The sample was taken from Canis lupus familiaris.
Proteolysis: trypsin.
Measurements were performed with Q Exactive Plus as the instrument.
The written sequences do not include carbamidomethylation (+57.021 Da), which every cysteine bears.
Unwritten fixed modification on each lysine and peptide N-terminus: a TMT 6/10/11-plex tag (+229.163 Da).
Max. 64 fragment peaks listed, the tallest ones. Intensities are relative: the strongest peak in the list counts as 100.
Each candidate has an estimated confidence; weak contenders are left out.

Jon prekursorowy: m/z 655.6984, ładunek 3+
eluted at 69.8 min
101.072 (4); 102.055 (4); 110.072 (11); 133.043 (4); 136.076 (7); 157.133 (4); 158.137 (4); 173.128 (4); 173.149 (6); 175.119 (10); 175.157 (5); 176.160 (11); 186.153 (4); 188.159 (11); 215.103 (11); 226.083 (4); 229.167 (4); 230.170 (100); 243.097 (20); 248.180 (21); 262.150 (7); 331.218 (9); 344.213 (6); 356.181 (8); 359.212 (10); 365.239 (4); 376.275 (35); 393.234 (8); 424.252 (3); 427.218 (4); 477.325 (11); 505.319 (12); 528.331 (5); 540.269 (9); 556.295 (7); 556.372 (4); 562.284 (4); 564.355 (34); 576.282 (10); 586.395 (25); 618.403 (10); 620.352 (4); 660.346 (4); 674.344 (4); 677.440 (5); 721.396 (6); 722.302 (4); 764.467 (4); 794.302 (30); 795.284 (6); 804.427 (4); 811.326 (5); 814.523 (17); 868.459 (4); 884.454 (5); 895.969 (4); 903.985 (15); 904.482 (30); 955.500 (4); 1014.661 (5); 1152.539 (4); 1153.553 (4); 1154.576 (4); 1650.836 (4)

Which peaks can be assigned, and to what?
376.28 (y1), 505.32 (y2), 618.40 (y3), 814.52 (y5), 586.40 (y6^2), 359.21 (b1), 794.30 (b4), 576.28 (b5^2), 674.34 (b7^2), 331.22 (a1), 102.06 (E immonium), 133.04 (C(cam) immonium), 230.17 (intact tag)

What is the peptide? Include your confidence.
ECCDKPVLEK
ID confidence: 0.99

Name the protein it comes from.
Albumin (ALB, P49822), residues 301 to 310.

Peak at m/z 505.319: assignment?
The ion observed at m/z 505.319 is y2. It represents the last 2 residues (EK), charge 1+.

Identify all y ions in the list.
y1, y2, y3, y5 and y6.

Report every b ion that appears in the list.
b1, b4, b5 and b7.